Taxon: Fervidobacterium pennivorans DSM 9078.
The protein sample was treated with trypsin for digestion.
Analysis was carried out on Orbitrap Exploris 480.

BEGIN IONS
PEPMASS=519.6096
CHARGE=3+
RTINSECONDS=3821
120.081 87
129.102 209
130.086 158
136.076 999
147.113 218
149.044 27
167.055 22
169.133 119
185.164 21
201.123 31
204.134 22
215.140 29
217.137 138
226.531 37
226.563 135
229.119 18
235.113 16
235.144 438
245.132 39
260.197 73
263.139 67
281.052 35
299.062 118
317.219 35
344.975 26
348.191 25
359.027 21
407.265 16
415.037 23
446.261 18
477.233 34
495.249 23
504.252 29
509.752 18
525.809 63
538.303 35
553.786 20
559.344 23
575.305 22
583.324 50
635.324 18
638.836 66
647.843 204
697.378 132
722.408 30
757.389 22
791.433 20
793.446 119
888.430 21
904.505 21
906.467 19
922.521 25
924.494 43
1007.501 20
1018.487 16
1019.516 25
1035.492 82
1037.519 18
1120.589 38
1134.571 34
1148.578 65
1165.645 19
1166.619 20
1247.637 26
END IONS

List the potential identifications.
YVEDKIRDMFLK (confident)

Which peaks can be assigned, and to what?
- y1, 147.11
- y2, 260.20
- y3, 407.27
- y3²⁺, 204.13
- y4, 538.30
- y7, 922.52
- y8²⁺, 525.81
- y9, 1165.65
- y9²⁺, 583.32
- y10²⁺, 647.84
- y11²⁺, 697.38
- b2, 263.14
- b8, 1019.52
- y1-H2O, 129.10
- y1-NH3, 130.09
- y5-H2O, 635.32
- y6-H2O, 791.43
- y10-H2O²⁺, 638.84
- b2-H2O, 245.13
- a2, 235.14
- int(VE-CO), 201.12
- int(VE), 229.12
- imm(F), 120.08
- imm(Y), 136.08
Looks chimeric with: IMAYIEIGK (2+), giving y3 317.22, y4 446.26, y5 559.34, y6 722.41, y7 793.45